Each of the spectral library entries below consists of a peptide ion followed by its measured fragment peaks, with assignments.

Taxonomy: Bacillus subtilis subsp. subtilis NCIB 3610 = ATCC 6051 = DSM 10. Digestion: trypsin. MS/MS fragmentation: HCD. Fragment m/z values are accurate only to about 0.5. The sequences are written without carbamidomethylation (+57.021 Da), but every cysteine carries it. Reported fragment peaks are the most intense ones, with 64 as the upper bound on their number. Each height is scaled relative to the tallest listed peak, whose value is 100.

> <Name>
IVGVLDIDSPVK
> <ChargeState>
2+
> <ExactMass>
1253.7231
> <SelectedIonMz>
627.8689
mz Relative assignment
201.02 11
213.14 44 b2
227.13 15
228.28 8
233.08 9
246.15 11 y2
249.01 9
251.01 24
251.96 11
253.07 9
256.22 9
261.02 8
270.16 49 b3
271.07 11
275.16 10
276.17 9
277.15 10
284.16 11
299.11 22
300.20 8
312.19 8
315.20 9
325.53 8
329.11 9
341.19 23 a4
342.26 8
343.25 30 y3
350.04 9
359.07 10
369.20 18 b4
383.16 9
385.17 8
411.21 9
412.12 9
430.15 37 y4
474.20 9
481.11 9
489.74 16
501.10 8
515.21 10
529.13 21
545.29 12 y5
576.60 9
582.17 8
583.10 10
600.21 14
610.28 17
611.23 15
618.85 10 parent-H2O 2+
641.27 10 y6-NH3
658.18 14 y6
718.49 11
743.76 29
773.28 31 y7
774.23 9 y7 isotope
778.48 22
784.12 8
886.37 58 y8
887.41 15 y8 isotope
916.30 9
1042.45 100 y10
1043.56 56 y10 isotope
1141.51 13 y11
1142.54 9 y11 isotope
Certainty: high